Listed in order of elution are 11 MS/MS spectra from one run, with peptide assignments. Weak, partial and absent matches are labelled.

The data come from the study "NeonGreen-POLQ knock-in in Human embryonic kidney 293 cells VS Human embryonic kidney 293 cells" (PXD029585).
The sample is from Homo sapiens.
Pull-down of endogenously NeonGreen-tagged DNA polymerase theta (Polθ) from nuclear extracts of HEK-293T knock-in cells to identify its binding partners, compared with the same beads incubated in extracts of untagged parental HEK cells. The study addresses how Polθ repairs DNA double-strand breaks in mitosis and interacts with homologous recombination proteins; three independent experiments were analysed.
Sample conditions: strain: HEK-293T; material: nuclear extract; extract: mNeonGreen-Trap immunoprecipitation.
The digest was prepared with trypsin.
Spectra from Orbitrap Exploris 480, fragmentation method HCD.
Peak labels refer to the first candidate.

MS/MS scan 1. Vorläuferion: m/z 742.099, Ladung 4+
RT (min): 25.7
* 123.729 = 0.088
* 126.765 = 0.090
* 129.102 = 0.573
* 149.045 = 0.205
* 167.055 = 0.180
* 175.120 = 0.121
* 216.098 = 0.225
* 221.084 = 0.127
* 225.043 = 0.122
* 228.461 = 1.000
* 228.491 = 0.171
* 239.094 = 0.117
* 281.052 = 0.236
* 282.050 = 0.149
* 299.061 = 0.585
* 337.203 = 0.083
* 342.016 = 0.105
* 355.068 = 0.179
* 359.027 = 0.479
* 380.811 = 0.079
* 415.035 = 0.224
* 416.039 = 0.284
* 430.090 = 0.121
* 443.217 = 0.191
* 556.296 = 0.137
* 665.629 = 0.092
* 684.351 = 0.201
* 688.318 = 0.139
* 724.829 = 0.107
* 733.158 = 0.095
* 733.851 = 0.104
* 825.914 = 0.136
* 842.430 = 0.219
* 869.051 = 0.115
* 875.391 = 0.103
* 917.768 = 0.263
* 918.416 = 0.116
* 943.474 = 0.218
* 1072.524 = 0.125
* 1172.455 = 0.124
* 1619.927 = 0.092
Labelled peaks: 175.120 = y1, 443.217 = y3, 556.296 = y4, 684.351 = y5, 842.430 = y7, 943.474 = y8, 1072.524 = y9, 825.914 = y14^2+, 216.098 = b2
Interpretation: SQKDEESSEGTHHAKEIETTGQIMHR - probable
PTMs: none | Elemental formula: C120H193N39O47S | Theoretical neutral mass: 2964.3632 Da | Backbone bonds with an ion: 9 of 25 | Neutral mass: 2964.367 Da

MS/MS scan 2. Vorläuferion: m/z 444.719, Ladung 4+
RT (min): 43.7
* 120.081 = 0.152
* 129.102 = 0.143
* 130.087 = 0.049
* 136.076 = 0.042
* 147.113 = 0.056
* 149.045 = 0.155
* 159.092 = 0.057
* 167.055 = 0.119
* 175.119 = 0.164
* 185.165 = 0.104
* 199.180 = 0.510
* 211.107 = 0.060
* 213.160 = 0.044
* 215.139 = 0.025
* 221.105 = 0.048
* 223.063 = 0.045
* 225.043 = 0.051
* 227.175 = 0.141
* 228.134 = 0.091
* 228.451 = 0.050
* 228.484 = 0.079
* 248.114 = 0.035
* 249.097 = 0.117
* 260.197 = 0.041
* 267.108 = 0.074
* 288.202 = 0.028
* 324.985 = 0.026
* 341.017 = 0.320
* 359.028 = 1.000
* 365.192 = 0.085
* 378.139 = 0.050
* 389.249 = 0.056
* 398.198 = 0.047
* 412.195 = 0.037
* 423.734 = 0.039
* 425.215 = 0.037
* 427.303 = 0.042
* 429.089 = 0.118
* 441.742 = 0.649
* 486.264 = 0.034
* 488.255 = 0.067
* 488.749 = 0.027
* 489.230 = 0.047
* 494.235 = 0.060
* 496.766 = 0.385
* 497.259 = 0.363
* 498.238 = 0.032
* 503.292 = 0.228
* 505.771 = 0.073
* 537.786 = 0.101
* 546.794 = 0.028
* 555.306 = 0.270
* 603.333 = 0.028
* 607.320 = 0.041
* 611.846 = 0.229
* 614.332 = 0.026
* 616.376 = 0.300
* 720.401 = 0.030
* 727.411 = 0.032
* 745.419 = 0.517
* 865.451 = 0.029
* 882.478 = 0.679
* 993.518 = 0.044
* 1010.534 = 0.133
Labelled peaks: 147.113 = y1, 260.197 = y2, 412.195 = b7^2+, 498.238 = b9^2+, 129.102 = y1-18, 130.087 = y1-17, 489.230 = b9-18^2+, 120.081 = imm. F, 159.092 = imm. W
Interpretation: AGWKENHATFMNELK - probable
PTMs: none | Elemental formula: C79H118N22O23S | Theoretical neutral mass: 1774.8461 Da | Backbone bonds with an ion: 4 of 14 | Neutral mass: 1774.847 Da

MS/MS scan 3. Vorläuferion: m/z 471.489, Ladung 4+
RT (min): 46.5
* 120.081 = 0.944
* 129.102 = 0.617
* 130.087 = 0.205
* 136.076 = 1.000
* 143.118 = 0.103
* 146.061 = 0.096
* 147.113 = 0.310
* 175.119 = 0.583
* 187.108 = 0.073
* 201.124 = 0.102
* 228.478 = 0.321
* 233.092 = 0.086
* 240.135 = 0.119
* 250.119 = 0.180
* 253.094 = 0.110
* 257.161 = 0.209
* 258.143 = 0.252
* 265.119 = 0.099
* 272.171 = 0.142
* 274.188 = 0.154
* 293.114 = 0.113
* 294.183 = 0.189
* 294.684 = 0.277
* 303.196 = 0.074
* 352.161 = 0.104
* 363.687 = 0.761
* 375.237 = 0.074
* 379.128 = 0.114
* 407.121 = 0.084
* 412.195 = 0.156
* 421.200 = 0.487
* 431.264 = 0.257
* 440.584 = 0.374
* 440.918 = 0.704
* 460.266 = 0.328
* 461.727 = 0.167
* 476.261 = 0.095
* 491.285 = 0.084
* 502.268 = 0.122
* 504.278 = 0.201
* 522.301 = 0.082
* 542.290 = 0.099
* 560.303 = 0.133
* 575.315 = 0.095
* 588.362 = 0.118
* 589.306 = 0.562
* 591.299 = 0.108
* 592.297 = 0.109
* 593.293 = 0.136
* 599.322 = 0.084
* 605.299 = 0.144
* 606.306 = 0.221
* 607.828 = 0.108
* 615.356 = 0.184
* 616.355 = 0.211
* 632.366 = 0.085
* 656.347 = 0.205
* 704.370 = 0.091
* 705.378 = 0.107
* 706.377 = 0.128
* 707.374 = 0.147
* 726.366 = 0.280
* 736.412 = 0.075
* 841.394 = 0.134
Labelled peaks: 147.113 = y1, 431.264 = y4, 560.303 = y5, 707.374 = y6, 607.828 = y10^2+, 129.102 = y1-18, 130.087 = y1-17, 257.161 = y2-18, 258.143 = y2-17, 542.290 = y5-18, 599.322 = y10-17^2+, 250.119 = a2, 120.081 = imm. F, 136.076 = imm. Y
Interpretation: NYYEVHKELFEGVQK - probable
PTMs: none | Elemental formula: C87H127N21O26 | Theoretical neutral mass: 1881.9261 Da | Backbone bonds with an ion: 5 of 14 | Neutral mass: 1881.927 Da

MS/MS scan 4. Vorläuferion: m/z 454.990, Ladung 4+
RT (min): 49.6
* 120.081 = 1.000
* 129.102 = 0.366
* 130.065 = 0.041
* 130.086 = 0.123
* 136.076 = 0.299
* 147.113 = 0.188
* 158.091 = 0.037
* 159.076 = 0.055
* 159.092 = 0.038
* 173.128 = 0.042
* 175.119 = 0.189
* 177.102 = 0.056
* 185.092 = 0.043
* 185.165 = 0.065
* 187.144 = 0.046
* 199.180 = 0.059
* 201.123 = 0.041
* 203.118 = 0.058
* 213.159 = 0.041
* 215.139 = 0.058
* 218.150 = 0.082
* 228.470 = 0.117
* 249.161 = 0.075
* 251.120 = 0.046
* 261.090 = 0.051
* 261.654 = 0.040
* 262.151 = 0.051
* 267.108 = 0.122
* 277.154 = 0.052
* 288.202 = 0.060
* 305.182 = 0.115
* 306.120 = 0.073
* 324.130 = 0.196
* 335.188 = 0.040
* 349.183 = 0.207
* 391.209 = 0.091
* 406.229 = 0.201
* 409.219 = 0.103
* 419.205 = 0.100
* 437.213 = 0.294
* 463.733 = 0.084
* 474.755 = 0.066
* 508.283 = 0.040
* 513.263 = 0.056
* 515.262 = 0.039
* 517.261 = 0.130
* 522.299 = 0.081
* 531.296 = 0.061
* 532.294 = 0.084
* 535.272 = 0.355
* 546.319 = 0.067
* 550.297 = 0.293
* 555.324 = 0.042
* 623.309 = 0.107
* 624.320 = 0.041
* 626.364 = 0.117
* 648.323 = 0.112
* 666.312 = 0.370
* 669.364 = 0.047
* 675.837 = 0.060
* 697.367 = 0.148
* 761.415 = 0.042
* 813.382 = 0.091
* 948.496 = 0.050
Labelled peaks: 147.113 = y1, 648.323 = y5, 761.415 = y6, 406.229 = y11^3+, 129.102 = y1-18, 130.086 = y1-17, 508.283 = y9-17^2+
Interpretation: NEKDNALLSAIEESRK - probable
PTMs: none | Elemental formula: C75H129N23O29 | Theoretical neutral mass: 1815.9327 Da | Backbone bonds with an ion: 4 of 15 | Neutral mass: 1815.931 Da
Likely interfering peptide: EHGLIFMETSAK/3 at m/z 454.90, with 218.150 = y2, 267.108 = b2, 305.182 = y3, 324.130 = b3, 437.213 = b4, 535.272 = y5, 550.297 = b5, 666.312 = y6, 697.367 = b6, 813.382 = y7

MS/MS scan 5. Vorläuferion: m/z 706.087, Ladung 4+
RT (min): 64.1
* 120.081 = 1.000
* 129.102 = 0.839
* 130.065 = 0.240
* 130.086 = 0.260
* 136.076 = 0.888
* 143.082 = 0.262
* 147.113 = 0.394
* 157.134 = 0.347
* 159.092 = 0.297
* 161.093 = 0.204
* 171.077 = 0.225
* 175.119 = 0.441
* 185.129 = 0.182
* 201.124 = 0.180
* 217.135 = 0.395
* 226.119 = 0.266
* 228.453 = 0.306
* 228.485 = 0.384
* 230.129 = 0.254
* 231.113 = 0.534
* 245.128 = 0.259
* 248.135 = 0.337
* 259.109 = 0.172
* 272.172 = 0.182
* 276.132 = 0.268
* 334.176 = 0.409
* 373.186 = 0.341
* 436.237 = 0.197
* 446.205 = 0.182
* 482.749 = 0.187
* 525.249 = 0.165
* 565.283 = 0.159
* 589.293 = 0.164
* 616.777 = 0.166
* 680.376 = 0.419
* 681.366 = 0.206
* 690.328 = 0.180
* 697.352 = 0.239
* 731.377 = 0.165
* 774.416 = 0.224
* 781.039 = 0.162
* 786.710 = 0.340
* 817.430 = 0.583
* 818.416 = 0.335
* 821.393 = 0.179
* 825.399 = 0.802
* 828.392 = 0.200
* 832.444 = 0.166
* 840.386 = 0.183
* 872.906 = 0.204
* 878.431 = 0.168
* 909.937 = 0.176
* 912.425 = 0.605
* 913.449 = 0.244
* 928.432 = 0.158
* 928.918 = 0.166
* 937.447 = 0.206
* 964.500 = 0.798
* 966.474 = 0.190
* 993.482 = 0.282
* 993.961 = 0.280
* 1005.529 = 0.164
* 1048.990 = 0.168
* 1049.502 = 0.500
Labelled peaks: 147.113 = y1, 436.237 = y4, 565.283 = y5, 825.399 = y7, 912.425 = y8, 1049.502 = y9, 525.249 = y9^2+, 821.393 = y14^2+, 872.906 = y15^2+, 993.482 = y17^2+, 786.710 = y20^3+, 276.132 = b2, 129.102 = y1-18, 130.086 = y1-17, 928.432 = y16-17^2+, 1048.990 = y18-17^2+, 259.109 = b2-17, 446.205 = b4-18, 690.328 = b6-18, 828.392 = b14-18^2+, 248.135 = a2, 373.186 = PFQ internal, 120.081 = imm. F, 136.076 = imm. Y
Interpretation: QFSTPFQLQCHLENVHSPYESTTK - probable
PTMs: none | Elemental formula: C125H185N33O40S | Theoretical neutral mass: 2820.3177 Da | Backbone bonds with an ion: 11 of 23 | Neutral mass: 2820.319 Da
Likely interfering peptide: YGLIFHSTFIGR/2 at m/z 705.88, with 175.119 = y1, 334.176 = b3, 680.376 = y6, 817.430 = y7, 818.416 = b7, 964.500 = y8

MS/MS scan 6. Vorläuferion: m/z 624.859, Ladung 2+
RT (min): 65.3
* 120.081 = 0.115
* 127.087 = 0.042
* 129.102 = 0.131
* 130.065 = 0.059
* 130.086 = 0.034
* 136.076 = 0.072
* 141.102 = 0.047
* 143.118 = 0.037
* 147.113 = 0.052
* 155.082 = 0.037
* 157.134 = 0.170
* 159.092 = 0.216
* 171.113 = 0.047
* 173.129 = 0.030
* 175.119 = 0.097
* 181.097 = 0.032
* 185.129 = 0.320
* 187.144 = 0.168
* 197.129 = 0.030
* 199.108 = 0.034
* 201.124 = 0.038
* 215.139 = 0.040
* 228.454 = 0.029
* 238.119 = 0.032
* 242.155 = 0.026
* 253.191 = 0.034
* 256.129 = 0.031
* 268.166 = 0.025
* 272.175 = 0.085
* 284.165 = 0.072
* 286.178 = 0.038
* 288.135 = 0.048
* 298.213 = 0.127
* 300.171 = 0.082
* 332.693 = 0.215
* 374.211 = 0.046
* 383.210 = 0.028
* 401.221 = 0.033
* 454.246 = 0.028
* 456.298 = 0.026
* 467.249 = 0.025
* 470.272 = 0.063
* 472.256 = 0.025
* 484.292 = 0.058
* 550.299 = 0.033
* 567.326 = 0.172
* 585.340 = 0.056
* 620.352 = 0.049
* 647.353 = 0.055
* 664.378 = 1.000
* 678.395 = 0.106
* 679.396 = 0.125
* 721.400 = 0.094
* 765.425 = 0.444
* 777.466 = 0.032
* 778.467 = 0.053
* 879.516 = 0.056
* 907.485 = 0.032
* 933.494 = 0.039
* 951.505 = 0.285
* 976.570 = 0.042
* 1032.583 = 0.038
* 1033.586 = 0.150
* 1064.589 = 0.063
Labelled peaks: 175.119 = y1, 272.175 = y2, 470.272 = y4, 567.326 = y5, 284.165 = y5^2+, 664.378 = y6, 332.693 = y6^2+, 765.425 = y7, 951.505 = y8, 1064.589 = y9, 185.129 = b2, 298.213 = b3, 484.292 = b4, 585.340 = b5, 550.299 = y5-17, 647.353 = y6-17, 374.211 = y7-18^2+, 933.494 = y8-18, 467.249 = y8-18^2+, 157.134 = a2, 456.298 = a4, 171.113 = TP-28 internal, 181.097 = TP-18 internal, 199.108 = TP internal, 288.135 = WT internal, 300.171 = LW internal, 383.210 = LWT-18 internal, 401.221 = LWT internal, 159.092 = imm. W
Interpretation: ALLWTPPPTPR - confident
PTMs: none | Elemental formula: C60H93N15O14 | Theoretical neutral mass: 1247.7026 Da | Backbone bonds with an ion: 8 of 10 | Neutral mass: 1247.703 Da

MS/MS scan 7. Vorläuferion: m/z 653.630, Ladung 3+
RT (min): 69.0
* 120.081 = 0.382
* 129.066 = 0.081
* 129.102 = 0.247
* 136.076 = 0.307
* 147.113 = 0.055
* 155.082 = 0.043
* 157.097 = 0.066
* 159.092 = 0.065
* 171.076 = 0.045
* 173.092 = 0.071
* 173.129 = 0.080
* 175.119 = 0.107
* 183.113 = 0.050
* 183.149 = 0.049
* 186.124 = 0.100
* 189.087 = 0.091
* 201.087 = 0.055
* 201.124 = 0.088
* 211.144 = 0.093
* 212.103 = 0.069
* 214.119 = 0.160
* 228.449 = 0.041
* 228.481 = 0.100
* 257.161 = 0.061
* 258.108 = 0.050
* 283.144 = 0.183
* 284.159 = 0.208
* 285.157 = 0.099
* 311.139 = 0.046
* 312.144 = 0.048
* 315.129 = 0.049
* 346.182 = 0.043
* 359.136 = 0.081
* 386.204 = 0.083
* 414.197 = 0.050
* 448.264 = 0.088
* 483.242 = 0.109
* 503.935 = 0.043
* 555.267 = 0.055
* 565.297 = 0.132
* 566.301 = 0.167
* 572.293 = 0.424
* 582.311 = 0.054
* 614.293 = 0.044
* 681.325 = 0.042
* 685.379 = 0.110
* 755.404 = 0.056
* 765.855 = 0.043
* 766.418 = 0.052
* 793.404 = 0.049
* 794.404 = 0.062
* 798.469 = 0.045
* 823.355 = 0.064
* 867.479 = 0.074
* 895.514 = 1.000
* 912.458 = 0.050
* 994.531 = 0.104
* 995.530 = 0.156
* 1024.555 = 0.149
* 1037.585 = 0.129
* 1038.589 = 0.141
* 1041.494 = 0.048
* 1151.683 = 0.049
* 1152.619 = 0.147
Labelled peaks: 175.119 = y1, 912.458 = y7, 1041.494 = y8, 614.293 = y9^2+, 823.355 = y13^2+, 201.087 = b2, 173.092 = a2, 120.081 = imm. F, 159.092 = imm. W
Interpretation: EALDTSDWEEKEFGFR - probable
PTMs: none | Elemental formula: C87H123N21O31 | Theoretical neutral mass: 1957.8694 Da | Backbone bonds with an ion: 6 of 15 | Neutral mass: 1957.868 Da

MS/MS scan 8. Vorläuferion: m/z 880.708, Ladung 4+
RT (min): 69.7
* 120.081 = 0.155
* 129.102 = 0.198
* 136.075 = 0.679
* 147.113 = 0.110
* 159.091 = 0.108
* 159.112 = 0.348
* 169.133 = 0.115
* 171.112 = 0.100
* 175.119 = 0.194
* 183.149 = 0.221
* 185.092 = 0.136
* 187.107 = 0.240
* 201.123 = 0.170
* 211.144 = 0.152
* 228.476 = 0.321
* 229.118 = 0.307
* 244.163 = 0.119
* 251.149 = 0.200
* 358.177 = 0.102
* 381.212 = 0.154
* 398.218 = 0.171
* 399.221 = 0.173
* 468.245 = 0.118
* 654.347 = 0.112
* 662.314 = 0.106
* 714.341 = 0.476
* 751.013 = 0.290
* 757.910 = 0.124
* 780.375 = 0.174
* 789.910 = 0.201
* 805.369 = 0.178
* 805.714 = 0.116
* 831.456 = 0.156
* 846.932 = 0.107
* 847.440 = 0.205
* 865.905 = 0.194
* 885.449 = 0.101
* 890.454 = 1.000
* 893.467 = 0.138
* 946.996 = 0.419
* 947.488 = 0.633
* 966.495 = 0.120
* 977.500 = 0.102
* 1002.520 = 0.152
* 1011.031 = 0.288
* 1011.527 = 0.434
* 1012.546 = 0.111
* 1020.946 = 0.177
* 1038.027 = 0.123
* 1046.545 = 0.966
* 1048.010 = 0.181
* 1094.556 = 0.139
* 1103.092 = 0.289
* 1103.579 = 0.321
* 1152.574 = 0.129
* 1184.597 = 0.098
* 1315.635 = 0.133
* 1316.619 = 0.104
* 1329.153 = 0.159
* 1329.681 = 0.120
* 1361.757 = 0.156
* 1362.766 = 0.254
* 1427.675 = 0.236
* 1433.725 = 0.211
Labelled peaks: 175.119 = y1, 789.910 = y13^2+, 846.932 = y14^2+, 890.454 = y15^2+, 946.996 = y16^2+, 1011.031 = y17^2+, 1046.545 = y18^2+, 1103.092 = y19^2+, 1184.597 = y20^2+, 1433.725 = y25^2+, 187.107 = b2, 654.347 = b7, 1152.574 = b12, 1315.635 = b13, 1002.520 = y17-17^2+, 1038.027 = y18-17^2+, 1094.556 = y19-17^2+, 159.112 = a2, 183.149 = PL-28 internal, 185.092 = SP internal, 201.123 = LS internal, 211.144 = PL internal, 251.149 = LH internal, 381.212 = PSPV internal, 662.314 = PLSSNY internal, 136.075 = imm. Y, 847.440 = y14^2+ isotope, 1011.527 = y17^2+ isotope
Interpretation: SVSPSPVPLSSNYIAQISNGQQLMSQPQLHRR - probable
PTMs: none | Elemental formula: C151H247N47O48S | Theoretical neutral mass: 3518.8052 Da | Backbone bonds with an ion: 11 of 31 | Neutral mass: 3518.803 Da

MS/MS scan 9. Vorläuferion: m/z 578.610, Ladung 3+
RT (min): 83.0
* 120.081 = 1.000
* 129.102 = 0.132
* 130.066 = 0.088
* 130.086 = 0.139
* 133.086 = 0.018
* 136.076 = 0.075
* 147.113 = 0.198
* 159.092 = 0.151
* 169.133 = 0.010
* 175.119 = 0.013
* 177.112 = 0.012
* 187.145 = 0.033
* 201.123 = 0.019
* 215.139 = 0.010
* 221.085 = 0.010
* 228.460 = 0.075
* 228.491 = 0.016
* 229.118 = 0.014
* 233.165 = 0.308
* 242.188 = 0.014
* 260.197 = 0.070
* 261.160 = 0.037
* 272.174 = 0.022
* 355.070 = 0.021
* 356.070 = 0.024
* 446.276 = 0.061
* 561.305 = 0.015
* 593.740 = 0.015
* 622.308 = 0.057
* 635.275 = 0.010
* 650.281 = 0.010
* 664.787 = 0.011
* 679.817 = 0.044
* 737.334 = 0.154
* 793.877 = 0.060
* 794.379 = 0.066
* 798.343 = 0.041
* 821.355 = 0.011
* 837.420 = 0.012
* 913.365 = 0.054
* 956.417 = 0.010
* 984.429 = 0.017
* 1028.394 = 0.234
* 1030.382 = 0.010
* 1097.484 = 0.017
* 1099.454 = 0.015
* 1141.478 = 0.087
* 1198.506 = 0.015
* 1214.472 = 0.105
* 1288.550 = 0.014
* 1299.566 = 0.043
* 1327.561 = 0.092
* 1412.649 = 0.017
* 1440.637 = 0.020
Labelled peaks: 147.113 = y1, 260.197 = y2, 446.276 = y3, 561.305 = y4, 837.420 = y6, 622.308 = y9^2+, 679.817 = y10^2+, 737.334 = y11^2+, 793.877 = y12^2+, 261.160 = b2, 1288.550 = b10, 129.102 = y1-18, 130.086 = y1-17, 242.188 = y2-18, 233.165 = a2, 201.123 = LD-28 internal, 229.118 = LD internal, 120.081 = imm. F, 136.076 = imm. Y, 159.092 = imm. W, 794.379 = y12^2+ isotope
Interpretation: FLDDYSRFEDWLK - confident
PTMs: none | Elemental formula: C82H112N18O24 | Theoretical neutral mass: 1732.8097 Da | Backbone bonds with an ion: 9 of 12 | Neutral mass: 1732.808 Da

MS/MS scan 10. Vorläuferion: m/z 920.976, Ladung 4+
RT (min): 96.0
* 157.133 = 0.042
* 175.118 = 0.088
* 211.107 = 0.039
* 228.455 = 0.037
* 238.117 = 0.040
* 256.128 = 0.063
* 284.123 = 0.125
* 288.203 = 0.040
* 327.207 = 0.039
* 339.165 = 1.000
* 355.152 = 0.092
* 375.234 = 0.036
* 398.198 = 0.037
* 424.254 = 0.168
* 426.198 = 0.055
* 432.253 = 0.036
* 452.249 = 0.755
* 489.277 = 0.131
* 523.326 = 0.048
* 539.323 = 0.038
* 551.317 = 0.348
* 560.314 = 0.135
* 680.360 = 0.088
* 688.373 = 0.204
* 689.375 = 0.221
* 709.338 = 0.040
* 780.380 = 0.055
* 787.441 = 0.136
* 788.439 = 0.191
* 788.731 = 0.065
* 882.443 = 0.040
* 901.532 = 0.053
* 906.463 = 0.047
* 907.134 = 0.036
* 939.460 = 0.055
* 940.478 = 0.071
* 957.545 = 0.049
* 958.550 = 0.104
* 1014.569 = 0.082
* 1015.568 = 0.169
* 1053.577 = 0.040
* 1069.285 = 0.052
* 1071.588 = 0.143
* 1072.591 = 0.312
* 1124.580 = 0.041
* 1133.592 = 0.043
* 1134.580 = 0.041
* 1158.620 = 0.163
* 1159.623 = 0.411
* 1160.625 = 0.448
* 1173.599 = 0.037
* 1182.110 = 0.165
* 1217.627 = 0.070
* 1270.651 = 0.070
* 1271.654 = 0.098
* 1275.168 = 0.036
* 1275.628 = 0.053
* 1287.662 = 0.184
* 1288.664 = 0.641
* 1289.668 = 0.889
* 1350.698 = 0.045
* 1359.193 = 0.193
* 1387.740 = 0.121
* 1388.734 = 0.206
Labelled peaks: 452.249 = y9^2+, 1133.592 = y21^2+, 1182.110 = y22^2+, 1217.627 = y23^2+, 1275.168 = y24^2+, 1359.193 = y26^2+, 906.463 = y26^3+, 539.323 = b6, 1124.580 = y21-18^2+, 1173.599 = y22-17^2+, 1350.698 = y26-17^2+, 157.133 = a2
Interpretation: ALPSAVPDAAAPADAPSGLEAELEHLRQALEGGLDTK - possible
Neutral mass: 3679.875 Da

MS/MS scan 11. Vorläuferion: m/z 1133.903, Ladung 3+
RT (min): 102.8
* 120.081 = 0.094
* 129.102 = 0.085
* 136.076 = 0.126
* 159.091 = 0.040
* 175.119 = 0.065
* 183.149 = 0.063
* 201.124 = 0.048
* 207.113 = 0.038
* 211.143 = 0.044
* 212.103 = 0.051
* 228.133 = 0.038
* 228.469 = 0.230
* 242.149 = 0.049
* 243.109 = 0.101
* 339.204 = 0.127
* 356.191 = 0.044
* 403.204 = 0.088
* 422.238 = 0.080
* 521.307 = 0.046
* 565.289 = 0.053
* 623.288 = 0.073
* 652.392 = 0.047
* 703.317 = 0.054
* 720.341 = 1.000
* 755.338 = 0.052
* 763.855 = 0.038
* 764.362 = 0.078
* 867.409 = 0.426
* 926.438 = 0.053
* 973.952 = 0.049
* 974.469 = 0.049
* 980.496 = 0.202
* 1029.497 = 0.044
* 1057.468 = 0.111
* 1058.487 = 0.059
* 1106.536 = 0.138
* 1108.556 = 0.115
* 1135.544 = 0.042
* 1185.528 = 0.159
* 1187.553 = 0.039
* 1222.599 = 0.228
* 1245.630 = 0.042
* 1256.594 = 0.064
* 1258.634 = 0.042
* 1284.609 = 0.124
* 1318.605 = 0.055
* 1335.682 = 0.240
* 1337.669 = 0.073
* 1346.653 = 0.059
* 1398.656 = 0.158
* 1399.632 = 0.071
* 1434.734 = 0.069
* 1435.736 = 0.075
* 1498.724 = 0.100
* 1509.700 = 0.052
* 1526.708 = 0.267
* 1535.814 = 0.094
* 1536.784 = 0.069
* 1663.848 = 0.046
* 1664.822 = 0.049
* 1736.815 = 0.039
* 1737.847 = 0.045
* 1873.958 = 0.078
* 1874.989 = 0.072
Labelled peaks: 175.119 = y1, 403.204 = y4, 623.288 = y6, 720.341 = y7, 867.409 = y8, 980.496 = y9, 1108.556 = y10, 1222.599 = y11, 1335.682 = y12, 1434.734 = y13, 1535.814 = y14, 1663.848 = y15, 1873.958 = y17, 926.438 = b8, 1057.468 = b9, 1185.528 = b10, 1284.609 = b11, 1398.656 = b12, 1526.708 = b13, 763.855 = b13^2+, 1736.815 = b15, 703.317 = y7-17, 1509.700 = b13-17, 755.338 = b13-17^2+, 974.469 = b17-18^2+, 1258.634 = b22-17^2+, 183.149 = PL-28 internal, 201.124 = TV internal, 211.143 = PL internal, 228.133 = QV internal, 242.149 = LQ internal, 243.109 = NQ internal, 339.204 = QPL internal, 356.191 = LNQ internal, 120.081 = imm. F, 136.076 = imm. Y, 1435.736 = y13 isotope
Interpretation: YDLGRSYAMQVNQPLQTVLNQLFPGYGNGR - confident
PTMs: none | Elemental formula: C151H231N43O45S | Theoretical neutral mass: 3398.6830 Da | Backbone bonds with an ion: 18 of 29 | Neutral mass: 3398.687 Da